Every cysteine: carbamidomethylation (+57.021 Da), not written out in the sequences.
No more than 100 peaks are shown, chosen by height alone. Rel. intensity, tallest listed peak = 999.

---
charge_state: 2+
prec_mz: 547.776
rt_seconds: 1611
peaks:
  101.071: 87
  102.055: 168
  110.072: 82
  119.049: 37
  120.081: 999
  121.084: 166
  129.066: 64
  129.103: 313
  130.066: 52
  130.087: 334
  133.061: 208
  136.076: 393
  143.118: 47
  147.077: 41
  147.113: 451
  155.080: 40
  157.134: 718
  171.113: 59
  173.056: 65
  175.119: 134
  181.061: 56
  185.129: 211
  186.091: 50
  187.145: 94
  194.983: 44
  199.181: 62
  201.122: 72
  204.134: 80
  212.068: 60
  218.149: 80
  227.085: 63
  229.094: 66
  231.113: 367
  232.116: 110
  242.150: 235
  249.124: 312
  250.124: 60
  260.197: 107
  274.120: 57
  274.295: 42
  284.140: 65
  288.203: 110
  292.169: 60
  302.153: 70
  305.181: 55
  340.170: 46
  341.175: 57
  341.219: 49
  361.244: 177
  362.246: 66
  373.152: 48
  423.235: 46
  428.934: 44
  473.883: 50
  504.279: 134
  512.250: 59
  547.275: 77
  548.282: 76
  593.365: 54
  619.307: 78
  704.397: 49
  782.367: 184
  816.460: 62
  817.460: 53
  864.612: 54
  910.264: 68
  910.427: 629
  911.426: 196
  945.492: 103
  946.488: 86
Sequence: ALGAYDSEIR
Certainty: 99%
Modifications: none
Theoretical neutral mass: 1093.5404 Da
Measured neutral mass: 1093.537 Da
Order taken from the database: A1-L2, S7-E8
Fragment assignments: a2 157.134, y8 910.427, Y immonium 136.076, b3 242.150, b2 185.129, y8 iso1 911.426, y6 782.367, E immonium 102.055, y1 175.119, y4 504.279, y2 288.203, y5 619.307

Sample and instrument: Cleaved with trypsin. Fragment spectra were generated by HCD and measured on Q Exactive HF.